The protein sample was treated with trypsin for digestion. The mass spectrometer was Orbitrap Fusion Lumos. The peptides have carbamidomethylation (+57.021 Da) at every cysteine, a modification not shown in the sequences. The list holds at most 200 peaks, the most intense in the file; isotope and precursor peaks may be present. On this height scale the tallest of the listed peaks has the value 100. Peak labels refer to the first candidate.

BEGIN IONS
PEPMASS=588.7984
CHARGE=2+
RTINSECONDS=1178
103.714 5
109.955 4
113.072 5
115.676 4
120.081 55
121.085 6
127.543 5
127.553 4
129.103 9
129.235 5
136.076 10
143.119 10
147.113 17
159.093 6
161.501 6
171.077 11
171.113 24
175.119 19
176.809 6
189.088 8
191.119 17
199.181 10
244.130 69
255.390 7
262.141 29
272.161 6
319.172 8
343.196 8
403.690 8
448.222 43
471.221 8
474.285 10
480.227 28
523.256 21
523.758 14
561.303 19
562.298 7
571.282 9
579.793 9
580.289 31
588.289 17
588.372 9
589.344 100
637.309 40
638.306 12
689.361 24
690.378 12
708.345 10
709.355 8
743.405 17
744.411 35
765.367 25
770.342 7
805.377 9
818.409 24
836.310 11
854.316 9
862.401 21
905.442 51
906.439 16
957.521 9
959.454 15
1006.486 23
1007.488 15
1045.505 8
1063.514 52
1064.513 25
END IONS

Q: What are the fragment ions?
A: 147.113 (y1) | 262.141 (y2) | 448.222 (y3) | 561.303 (y4) | 689.361 (y5) | 818.409 (y6) | 905.442 (y7) | 1006.486 (y8) | 1063.514 (y9) | 171.113 (b2) | 272.161 (b3) | 129.103 (y1-H2O) | 244.130 (y2-H2O) | 1045.505 (y9-H2O) | 523.256 (y9-H2O^2) | 143.119 (a2) | 579.793 (precursor-H2O^2) | 580.289 (precursor-NH3^2) | 171.077 (int. TS-H2O) | 189.088 (int. TS) | 159.093 (immonium W) | 523.758 (y9-H2O^2 M+1) | 906.439 (y7 M+1) | 1007.488 (y8 M+1) | 1064.513 (y9 M+1)

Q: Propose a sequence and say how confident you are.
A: LGTSEQIWDK
Reliability: 0.99

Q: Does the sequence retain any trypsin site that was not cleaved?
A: There are none.

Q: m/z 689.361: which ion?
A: The signal at m/z 689.361 is annotated y5: the last 5 residues (QIWDK), charge 1+.

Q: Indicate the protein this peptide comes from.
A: Dehydrogenase/reductase SDR family member 2, mitochondrial (DHRS2, Q13268), residues 131 to 140.